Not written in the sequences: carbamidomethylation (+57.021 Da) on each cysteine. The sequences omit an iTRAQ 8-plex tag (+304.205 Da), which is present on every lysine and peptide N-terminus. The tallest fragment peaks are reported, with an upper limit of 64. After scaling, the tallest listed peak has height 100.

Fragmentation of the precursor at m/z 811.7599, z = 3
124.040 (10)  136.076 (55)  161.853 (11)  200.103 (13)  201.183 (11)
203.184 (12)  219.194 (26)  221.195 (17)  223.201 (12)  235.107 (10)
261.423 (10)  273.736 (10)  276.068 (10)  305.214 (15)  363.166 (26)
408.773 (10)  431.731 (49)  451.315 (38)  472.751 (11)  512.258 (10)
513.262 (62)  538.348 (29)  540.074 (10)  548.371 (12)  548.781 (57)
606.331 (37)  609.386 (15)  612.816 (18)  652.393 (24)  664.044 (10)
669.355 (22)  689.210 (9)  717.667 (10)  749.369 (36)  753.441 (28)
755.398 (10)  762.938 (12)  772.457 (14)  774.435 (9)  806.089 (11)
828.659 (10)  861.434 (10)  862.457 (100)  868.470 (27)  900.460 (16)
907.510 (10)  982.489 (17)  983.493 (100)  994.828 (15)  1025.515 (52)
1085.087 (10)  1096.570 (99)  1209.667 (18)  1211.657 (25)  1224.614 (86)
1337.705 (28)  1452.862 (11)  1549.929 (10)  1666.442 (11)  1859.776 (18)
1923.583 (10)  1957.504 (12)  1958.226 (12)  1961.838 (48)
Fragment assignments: 136.076 = imm(Y) | 200.103 = int. AQ | 235.107 = int. YA | 305.214 = tag ion | 363.166 = int. YAQ | 451.315 = y1 | 538.348 = y2 | 548.781 = y7++ | 652.393 = y3 | 669.355 = y9++ | 749.369 = b4 | 753.441 = y4 | 806.089 = precursor-NH3+++ | 862.457 = b5 | 868.470 = y5 | 983.493 = y6 | 1025.515 = b6 | 1096.570 = b7 | 1209.667 = y8 | 1224.614 = b8 | 1337.705 = b9
Sequence: SNENIYAQIIDDTNSK - 99%
Modified residues: only the fixed ones; Measured neutral mass: 2432.258 Da; Order taken from the database: S1-N4

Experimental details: Taxonomy: Phaeodactylum tricornutum. Conditions of this sample: material: cells; fraction: fraction 3. Tandem mass spectra were obtained on LTQ Orbitrap Velos.